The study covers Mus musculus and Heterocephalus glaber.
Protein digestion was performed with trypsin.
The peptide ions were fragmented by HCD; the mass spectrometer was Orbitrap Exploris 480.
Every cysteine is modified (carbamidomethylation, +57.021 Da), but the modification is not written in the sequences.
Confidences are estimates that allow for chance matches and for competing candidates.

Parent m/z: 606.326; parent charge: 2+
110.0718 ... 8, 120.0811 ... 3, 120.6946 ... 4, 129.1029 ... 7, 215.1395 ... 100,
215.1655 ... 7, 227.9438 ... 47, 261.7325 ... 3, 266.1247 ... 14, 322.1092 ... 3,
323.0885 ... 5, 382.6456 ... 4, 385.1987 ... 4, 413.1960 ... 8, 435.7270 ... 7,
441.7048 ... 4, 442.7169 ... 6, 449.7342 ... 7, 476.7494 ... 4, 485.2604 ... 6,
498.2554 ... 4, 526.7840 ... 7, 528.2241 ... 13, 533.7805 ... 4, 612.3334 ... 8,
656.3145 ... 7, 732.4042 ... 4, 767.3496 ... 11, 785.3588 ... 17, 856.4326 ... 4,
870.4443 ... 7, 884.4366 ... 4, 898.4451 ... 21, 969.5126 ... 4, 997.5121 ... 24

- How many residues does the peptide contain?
  Peptide length = 11 residues.

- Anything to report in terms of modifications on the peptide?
  No, none.

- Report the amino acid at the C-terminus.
  Valine, V.

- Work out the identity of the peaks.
  215.1395: y2 +PV
266.1247: b3 +AGH
413.1960: b4 +F
528.2241: b5 +D
656.3145: b6 +K
785.3588: b7 +E
898.4451: b8 +I
997.5121: b9 +V
533.7805: y9-NH3^2
767.3496: b7-H2O
385.1987: a4
870.4443: a8
969.5126: a9
110.0718: immonium H
120.0811: immonium F

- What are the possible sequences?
  AGHFDKEIVPV
Match probability: 0.99
Runners-up: none in contention